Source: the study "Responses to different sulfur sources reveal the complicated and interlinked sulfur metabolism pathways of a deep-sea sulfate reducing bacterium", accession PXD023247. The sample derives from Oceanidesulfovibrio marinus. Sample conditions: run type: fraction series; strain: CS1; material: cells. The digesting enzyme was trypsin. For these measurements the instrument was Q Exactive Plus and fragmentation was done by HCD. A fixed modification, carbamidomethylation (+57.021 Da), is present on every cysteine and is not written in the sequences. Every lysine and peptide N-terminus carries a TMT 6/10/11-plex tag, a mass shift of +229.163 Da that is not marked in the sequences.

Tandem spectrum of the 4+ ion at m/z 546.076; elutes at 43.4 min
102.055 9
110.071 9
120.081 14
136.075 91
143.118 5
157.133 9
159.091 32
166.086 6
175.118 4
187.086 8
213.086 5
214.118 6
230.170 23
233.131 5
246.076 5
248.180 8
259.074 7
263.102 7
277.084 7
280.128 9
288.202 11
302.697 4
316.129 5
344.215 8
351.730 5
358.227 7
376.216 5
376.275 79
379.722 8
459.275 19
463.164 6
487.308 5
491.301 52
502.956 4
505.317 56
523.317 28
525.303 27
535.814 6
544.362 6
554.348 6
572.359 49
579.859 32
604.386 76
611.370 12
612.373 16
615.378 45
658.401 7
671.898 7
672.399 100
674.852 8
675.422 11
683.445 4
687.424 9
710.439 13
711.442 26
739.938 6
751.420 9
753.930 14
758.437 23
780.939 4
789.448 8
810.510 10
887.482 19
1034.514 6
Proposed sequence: KDLTELANYAVEK
Reliability: 0.99
Elemental formula: C90[13C]12H168N19[15N]3O29
Explained intensity: 53%
Bond coverage: 9 of 12
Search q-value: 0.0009
Protein: Pre-heme d1 synthase (ahbC, A0A6P1ZKS9)
Location: 101-113
Taxon: Oceanidesulfovibrio marinus
Marked peaks: b8(2+) at 672.399, Imm-Y at 136.075, y1 at 376.275, y3 at 604.386, y2 at 505.317, b7(2+) at 615.378, b6(2+) at 579.859, b5(2+) at 523.317, cleaved tag at 230.170, b9(2+) at 753.930, y4 at 675.422, Imm-E at 102.055, b10(2+) at 789.448, y4-17 at 658.401, y2-18 at 487.308, b2(2+) at 351.730, y3(2+) at 302.697, b10-17(2+) at 780.939
Another precursor seems to contribute: QTIWEM(ox)LDK (3+, m/z 546.64): b2 at 459.275, y2 at 491.301, b3 at 572.359, y4 at 751.420, b4 at 758.437, b5 at 887.482, b6 at 1034.514